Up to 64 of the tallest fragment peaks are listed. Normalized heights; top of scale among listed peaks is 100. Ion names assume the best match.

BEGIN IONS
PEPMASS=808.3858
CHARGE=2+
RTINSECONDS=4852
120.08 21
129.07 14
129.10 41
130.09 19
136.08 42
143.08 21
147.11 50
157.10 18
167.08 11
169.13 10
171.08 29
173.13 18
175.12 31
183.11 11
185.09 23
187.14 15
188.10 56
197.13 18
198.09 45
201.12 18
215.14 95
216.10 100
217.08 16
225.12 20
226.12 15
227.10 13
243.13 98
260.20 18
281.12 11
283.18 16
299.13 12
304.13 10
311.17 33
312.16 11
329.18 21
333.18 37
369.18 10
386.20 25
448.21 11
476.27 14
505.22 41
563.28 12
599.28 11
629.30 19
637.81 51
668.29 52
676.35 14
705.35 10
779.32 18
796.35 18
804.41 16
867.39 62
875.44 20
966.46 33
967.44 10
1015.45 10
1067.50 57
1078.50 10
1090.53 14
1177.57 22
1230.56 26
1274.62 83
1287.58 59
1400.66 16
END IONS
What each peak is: y1-18 at 129.10 | y1-17 at 130.09 | immonium Y at 136.08 | y1 at 147.11 | TV-28 internal at 173.13 | TV-18 internal at 183.11 | TL-28 internal at 187.14 | a2 at 188.10 | TL-18 internal at 197.13 | b2-18 at 198.09 | TV internal at 201.12 | TL internal at 215.14 | b2 at 216.10 | b3-18 at 311.17 | b3-17 at 312.16 | b3 at 329.18 | y3 at 333.18 | b4-17 at 369.18 | b4 at 386.20 | y4 at 448.21 | y5 at 505.22 | y6 at 668.29 | y7-17 at 779.32 | y7 at 796.35 | y8 at 867.39 | y9 at 966.46 | y10 at 1067.50 | y11 at 1230.56 | y12 at 1287.58
Peptide call: NTLGYTVAQYGDGEK, probability 0.99
Molecular formula: C70H106N18O26 | Error: +2.8 ppm | Backbone bonds with an ion: 12 of 14 | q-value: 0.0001 | Source protein: Calponin-homology (CH) domain-containing protein (fln-2, D0VWL6) | Species: Caenorhabditis elegans | Measured neutral mass: 1614.757 Da
Probably mixed in: EIVPSNTAQAESEIK [z=2] - b2 at 243.13 | y2 at 260.20 | y4 at 476.27 | y6 at 676.35 | y7 at 804.41 | y8 at 875.44 | y10 at 1090.53 | y11 at 1177.57 | y12 at 1274.62

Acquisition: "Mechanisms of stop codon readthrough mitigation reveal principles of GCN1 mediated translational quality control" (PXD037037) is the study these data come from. Organisms in this study: Caenorhabditis elegans and Homo sapiens. The digest was prepared with trypsin. Setup: Q Exactive HF, HCD.